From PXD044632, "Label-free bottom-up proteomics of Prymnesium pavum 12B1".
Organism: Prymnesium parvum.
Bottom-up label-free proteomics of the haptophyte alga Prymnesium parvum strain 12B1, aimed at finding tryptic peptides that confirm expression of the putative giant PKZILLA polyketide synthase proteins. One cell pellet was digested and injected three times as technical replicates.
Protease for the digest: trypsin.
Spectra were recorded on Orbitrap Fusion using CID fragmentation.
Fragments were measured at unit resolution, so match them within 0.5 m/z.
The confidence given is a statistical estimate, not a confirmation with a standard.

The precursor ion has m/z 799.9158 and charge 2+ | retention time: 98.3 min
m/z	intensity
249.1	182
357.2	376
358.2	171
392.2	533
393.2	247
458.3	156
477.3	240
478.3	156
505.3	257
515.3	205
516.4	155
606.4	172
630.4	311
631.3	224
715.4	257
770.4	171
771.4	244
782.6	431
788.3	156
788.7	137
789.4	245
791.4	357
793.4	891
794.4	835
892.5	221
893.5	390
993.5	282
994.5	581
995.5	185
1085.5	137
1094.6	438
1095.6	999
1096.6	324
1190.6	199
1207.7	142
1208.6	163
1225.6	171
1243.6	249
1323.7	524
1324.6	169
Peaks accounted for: 249.1 (a2), 357.2 (y3), 392.2 (b3), 458.3 (y4), 477.3 (a4), 505.3 (b4), 515.3 (y5), 606.4 (b5), 630.4 (y6), 788.3 (b7-18), 793.4 (y7), 892.5 (y8), 993.5 (y9), 1094.6 (y10), 1190.6 (y11-17), 1207.7 (y11)
Ranking:
  YLDITTVYDGTPLK	firm
Elemental formula: C74H115N15O24
Precursor mass error: -4.3 ppm
Intensity explained: 39%
Cleavages seen: 9 of 13
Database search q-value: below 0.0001
Precursor neutral mass: 1597.817 Da
Order taken from the database: Y1-D3, P12-K14